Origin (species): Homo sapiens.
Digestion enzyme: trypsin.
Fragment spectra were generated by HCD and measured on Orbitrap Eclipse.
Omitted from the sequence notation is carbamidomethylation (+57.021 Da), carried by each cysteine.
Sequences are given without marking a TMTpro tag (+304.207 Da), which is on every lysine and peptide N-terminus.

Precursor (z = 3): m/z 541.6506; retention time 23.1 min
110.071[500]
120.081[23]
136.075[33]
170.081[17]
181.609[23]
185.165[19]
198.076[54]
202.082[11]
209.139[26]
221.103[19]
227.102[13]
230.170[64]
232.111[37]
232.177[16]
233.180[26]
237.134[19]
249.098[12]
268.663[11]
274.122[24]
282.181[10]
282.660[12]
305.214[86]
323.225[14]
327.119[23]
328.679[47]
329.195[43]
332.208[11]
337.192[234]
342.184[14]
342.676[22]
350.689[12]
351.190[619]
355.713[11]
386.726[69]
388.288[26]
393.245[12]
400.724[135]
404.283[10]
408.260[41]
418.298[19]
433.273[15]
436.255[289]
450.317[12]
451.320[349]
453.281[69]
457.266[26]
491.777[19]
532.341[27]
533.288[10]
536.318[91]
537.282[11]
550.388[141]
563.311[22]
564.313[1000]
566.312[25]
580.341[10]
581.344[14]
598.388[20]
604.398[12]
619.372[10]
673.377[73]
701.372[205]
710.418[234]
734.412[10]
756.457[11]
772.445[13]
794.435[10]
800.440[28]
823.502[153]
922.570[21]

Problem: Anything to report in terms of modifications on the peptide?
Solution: Nope.

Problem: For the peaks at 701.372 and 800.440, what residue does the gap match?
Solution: Between the peaks lies a gap of 99.068, matching valine (V), for which the residue mass is 99.068.

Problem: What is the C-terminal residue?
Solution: Lysine, written K.

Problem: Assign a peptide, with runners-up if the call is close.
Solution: MQHVICVK (confident)

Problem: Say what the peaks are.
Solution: 110.071 (imm H); 209.139 (internal HV-CO); 237.134 (internal HV); 274.122 (internal IC); 305.214 (tag ion); 342.184 (b3-H2O^2); 342.676 (b3-NH3^2); 351.190 (b3^2); 355.713 (y3^2); 400.724 (b4^2); 408.260 (a1); 436.255 (b1); 451.320 (y1); 457.266 (b5^2); 536.318 (a2); 537.282 (b6^2); 550.388 (y2); 564.313 (b2); 673.377 (a3); 701.372 (b3); 710.418 (y3); 772.445 (a4); 800.440 (b4); 823.502 (y4); 922.570 (y5)